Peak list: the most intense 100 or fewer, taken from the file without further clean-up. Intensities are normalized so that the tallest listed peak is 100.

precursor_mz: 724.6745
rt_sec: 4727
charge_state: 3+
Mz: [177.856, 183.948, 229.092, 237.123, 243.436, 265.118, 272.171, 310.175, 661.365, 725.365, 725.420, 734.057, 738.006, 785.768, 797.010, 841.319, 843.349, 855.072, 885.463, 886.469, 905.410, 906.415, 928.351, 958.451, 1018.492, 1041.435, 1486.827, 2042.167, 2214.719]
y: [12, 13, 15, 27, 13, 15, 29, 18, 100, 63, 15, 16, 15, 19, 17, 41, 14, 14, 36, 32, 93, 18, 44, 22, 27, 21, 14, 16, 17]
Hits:
- TRFGGSSPDIILSGDDEDYK (90%)
Mods: none; Elemental formula: C93H142N24O36; Mass error: -0.1 ppm; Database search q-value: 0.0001; From protein: AHNAK nucleoprotein (AHNAK, A0A671VWS5); Location: 49-68; Taxon: Sparus aurata; Precursor neutral mass: 2171.002 Da
Fragment ions:
m/z 310.175: y2+
m/z 841.319: y7+
m/z 905.410: b9+
m/z 906.415: b9+ isotope
m/z 928.351: y8+
m/z 1018.492: b10+
m/z 1041.435: y9+

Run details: The material is from Sparus aurata. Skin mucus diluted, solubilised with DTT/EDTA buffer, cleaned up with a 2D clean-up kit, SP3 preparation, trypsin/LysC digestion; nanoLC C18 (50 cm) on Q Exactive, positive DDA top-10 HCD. Sample conditions: material: skin mucus; treatment: hypoxia. Protease used: trypsin. Mass spectrometer used: Q Exactive.